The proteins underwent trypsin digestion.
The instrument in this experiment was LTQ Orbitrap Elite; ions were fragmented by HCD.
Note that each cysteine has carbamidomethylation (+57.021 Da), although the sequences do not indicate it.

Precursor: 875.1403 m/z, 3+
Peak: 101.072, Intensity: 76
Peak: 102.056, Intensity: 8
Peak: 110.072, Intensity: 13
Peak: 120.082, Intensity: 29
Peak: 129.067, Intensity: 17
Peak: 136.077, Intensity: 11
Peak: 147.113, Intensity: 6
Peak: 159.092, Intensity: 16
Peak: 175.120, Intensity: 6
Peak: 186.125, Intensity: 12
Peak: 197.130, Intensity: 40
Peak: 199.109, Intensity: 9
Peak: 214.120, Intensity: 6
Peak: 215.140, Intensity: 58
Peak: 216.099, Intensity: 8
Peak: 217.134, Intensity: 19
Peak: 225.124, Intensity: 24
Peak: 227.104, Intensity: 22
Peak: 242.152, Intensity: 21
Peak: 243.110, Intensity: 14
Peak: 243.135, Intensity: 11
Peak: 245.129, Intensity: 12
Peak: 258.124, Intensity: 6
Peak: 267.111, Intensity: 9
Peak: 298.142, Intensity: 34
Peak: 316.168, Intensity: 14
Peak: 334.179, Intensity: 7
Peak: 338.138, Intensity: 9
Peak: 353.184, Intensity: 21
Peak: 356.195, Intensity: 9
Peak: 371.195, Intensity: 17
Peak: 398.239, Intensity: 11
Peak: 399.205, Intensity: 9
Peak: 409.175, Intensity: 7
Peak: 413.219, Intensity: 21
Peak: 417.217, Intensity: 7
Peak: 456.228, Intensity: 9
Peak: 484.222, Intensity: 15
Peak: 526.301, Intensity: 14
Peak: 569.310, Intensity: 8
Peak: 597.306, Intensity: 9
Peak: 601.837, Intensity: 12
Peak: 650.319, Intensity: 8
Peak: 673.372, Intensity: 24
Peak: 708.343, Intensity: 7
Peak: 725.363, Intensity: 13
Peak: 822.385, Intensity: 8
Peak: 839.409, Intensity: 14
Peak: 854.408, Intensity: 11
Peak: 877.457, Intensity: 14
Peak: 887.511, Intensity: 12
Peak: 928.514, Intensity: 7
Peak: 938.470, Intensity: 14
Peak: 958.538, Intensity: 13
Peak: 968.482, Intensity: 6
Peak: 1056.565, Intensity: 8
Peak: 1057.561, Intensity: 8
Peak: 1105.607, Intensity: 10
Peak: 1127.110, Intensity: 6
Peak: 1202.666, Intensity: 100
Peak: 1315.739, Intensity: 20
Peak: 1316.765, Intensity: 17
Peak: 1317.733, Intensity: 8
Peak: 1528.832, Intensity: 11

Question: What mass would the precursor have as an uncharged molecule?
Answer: (m/z − 1.00728) × 3 = 2622.399 Da.

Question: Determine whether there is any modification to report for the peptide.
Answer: Negative.

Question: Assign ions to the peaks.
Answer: {"1202.67": "y10+", "101.07": "imm. Q", "215.14": "a2+", "298.14": "internal PEA", "120.08": "imm. F", "673.37": "y5+", "225.12": "b2-H2O+", "227.10": "internal PE", "242.15": "internal IQ", "413.22": "y3+", "353.18": "b3-H2O+", "1315.74": "y11+", "217.13": "internal PF-CO", "371.20": "b3+", "159.09": "imm. W", "484.22": "internal PEAW", "316.17": "internal PFA", "243.11": "internal QN", "526.30": "y4+", "110.07": "imm. H", "725.36": "internal PEAWLQ", "958.54": "y8+", "887.51": "y7+", "245.13": "internal PF", "601.84": "y10++", "186.13": "internal NV-CO", "243.14": "b2+", "854.41": "b7+", "1105.61": "y9+", "356.20": "internal LQN", "267.11": "internal HE", "199.11": "internal PE-CO", "597.31": "internal PEAWL", "102.06": "a1+", "650.32": "b6-H2O+", "417.22": "internal PFAT", "1127.11": "y19++", "147.11": "y1+", "214.12": "internal NV", "258.12": "internal AW"}

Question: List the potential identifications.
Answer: {"EIQPEAWLQNVLPFATIFLHEK": "99%"}